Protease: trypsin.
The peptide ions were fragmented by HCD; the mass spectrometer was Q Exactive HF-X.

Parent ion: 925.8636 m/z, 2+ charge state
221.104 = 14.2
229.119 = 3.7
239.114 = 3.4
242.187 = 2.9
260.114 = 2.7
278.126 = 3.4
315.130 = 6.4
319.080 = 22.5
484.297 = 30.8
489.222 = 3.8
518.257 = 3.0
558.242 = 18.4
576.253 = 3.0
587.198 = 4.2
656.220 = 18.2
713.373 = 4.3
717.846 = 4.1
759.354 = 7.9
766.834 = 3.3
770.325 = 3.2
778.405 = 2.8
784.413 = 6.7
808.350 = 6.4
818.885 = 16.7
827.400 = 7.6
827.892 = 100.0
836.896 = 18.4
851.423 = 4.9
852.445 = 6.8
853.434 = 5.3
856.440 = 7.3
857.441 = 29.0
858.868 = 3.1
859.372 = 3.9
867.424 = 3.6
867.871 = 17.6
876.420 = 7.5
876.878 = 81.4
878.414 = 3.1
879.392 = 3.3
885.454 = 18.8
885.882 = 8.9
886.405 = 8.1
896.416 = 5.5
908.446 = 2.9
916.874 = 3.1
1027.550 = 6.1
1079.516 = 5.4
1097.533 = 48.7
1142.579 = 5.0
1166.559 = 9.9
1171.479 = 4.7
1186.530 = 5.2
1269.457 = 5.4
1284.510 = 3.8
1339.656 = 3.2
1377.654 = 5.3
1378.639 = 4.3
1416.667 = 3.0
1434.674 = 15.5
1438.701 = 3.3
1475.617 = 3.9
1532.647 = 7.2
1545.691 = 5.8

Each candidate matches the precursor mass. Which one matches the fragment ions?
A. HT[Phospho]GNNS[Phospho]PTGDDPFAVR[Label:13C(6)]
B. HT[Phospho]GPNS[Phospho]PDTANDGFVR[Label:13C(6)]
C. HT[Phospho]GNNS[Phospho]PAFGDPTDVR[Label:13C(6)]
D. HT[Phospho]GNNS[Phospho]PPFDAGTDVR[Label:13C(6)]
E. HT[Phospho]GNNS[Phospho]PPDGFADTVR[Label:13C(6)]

(B)

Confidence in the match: 99%
Identified fragments: [(876.878, "precursor-H3PO4++"), (1097.533, "y10"), (484.297, "y4"), (319.080, "b2"), (885.454, "y8"), (656.220, "b6-H3PO4"), (1434.674, "y14-H3PO4"), (221.104, "b2-H3PO4"), (1166.559, "y11-H3PO4"), (1532.647, "y14"), (784.413, "y7"), (808.350, "y15-H3PO4++"), (1269.457, "b12-H3PO4"), (1079.516, "y10-H2O"), (1377.654, "y13-H3PO4"), (713.373, "y6"), (587.198, "b5"), (717.846, "y14-H3PO4++"), (1475.617, "y13"), (489.222, "b5-H3PO4"), (278.126, "b3-H3PO4"), (766.834, "y14++")]